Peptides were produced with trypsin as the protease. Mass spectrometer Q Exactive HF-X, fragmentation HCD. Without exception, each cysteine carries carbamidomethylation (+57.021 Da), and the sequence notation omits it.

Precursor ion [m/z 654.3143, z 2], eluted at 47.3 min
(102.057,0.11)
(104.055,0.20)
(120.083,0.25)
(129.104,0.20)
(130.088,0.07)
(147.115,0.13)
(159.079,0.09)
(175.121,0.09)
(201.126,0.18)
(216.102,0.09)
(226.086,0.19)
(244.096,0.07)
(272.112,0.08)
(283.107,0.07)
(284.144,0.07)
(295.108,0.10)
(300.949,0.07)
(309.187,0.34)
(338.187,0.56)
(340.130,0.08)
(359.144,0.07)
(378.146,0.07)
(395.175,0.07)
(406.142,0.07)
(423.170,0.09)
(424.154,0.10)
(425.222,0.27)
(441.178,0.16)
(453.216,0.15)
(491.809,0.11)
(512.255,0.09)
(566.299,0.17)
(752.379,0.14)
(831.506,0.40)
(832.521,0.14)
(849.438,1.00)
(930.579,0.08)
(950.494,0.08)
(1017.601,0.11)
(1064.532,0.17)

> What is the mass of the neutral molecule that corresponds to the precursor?
Applying (m/z − 1.00728) × 2 yields 1306.614 Da.

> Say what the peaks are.
102.06 -> a1, 159.08 -> GT internal, 175.12 -> y1, 216.10 -> a2, 226.09 -> b2-H2O, 244.10 -> b2, 283.11 -> b3-H2O, 284.14 -> PW internal, 338.19 -> y2, 340.13 -> b4-H2O, 425.22 -> y6^2+, 441.18 -> b5-H2O, 453.22 -> y3, 512.26 -> PWLD internal, 566.30 -> y4, 752.38 -> y5, 849.44 -> y6, 950.49 -> y7, 1064.53 -> y9

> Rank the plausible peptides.
ENGGTPWLDYR
How sure: 0.99
Alternatives: none close

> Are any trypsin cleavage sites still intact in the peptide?
Zero missed sites.

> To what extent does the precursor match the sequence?
Calc. m/z 654.3044, error +15.2 ppm.

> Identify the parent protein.
Peptidyl-prolyl cis-trans isomerase (BTBSAS_220004, A0A1D2LSK3, Brochothrix thermosphacta), residues 145 to 155.